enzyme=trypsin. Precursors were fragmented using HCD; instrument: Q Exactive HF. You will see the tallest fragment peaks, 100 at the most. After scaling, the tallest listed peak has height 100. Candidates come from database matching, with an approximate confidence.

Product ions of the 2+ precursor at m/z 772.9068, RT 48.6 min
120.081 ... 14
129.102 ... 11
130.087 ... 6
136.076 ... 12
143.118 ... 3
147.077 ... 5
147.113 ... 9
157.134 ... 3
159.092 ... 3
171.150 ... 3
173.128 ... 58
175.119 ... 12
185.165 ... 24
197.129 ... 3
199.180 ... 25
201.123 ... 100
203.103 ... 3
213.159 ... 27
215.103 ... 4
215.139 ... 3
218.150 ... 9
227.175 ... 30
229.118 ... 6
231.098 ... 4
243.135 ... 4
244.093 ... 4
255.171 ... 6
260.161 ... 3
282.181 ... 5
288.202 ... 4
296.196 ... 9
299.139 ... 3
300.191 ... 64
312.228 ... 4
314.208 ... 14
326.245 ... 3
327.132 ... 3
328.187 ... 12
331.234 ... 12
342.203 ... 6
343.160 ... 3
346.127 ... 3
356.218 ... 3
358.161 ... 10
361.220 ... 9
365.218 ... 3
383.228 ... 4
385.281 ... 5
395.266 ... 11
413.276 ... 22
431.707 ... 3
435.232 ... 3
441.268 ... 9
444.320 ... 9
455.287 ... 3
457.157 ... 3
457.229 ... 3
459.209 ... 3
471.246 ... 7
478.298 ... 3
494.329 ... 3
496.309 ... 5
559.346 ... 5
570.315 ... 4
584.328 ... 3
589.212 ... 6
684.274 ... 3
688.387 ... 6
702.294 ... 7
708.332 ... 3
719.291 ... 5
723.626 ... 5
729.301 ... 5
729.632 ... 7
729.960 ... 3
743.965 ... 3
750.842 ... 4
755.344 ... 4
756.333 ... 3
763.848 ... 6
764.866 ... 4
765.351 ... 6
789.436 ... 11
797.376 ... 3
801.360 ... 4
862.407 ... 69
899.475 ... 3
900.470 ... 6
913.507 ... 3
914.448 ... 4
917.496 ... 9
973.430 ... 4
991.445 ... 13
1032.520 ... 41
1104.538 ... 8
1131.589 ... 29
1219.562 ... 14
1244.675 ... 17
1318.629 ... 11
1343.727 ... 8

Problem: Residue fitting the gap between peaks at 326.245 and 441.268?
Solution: The gap is 115.023, which matches aspartate (D), residue mass 115.027.

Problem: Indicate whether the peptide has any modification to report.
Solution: Modifications to report: none.

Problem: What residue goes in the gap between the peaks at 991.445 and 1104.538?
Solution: The step is 113.093; leucine or isoleucine (L/I) has residue mass 113.084 and matches it.

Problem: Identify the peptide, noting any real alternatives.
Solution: ILVDLEPGTMDSVR
How sure: high
Alternative assignments: none in contention

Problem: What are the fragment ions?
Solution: 175.119 [y1+] | 199.180 [a2+] | 227.175 [b2+] | 326.245 [b3+] | 328.187 [int LVD] | 358.161 [int DLE] | 361.220 [y3+] | 413.276 [a4+] | 431.707 [y8++] | 441.268 [b4+] | 457.229 [int VDLE] | 708.332 [y6+] | 765.351 [y7+] | 862.407 [y8+] | 973.430 [y9-H2O+] | 991.445 [y9+] | 1104.538 [y10+] | 1219.562 [y11+] | 1318.629 [y12+]

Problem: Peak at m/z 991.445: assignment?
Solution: The peak at m/z 991.445 belongs to y9+, i.e. the last 9 residues (EPGTMDSVR), charge 1+.

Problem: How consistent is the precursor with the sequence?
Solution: Error in ppm: +4.8 (calculated m/z 772.9031).

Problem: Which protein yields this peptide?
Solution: Tubulin beta-3 chain (TUBB3, Q13509), residues 64 to 77; the same sequence is also encoded elsewhere (other genes: 3).